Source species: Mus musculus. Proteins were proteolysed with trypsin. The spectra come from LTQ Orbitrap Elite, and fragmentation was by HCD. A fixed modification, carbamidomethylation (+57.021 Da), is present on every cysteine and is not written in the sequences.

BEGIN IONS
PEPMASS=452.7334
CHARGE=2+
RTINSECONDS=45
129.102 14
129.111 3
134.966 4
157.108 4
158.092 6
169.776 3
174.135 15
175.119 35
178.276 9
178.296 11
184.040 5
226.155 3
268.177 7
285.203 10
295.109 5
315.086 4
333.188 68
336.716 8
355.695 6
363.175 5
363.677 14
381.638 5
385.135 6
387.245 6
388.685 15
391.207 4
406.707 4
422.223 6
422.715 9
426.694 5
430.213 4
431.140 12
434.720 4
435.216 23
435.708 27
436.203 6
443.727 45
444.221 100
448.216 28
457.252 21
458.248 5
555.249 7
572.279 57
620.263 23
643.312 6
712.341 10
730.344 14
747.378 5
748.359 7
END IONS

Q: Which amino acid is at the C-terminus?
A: Residue: arginine (R).

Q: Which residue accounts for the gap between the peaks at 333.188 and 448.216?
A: The gap equals 115.028 and corresponds to aspartate (D), which has a residue mass of 115.027.

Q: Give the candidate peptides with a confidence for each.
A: KRGDDASR
Reliability: 99%

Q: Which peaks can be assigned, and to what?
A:
444.221 → p-NH3++
333.188 → y3
572.279 → b5
443.727 → p-H2O++
175.119 → y1
448.216 → y4
620.263 → y6
457.252 → b4
388.685 → y7++
730.344 → b7
285.203 → b2
712.341 → b7-H2O
268.177 → b2-NH3
555.249 → b5-NH3
643.312 → b6
158.092 → y1-NH3
157.108 → y1-H2O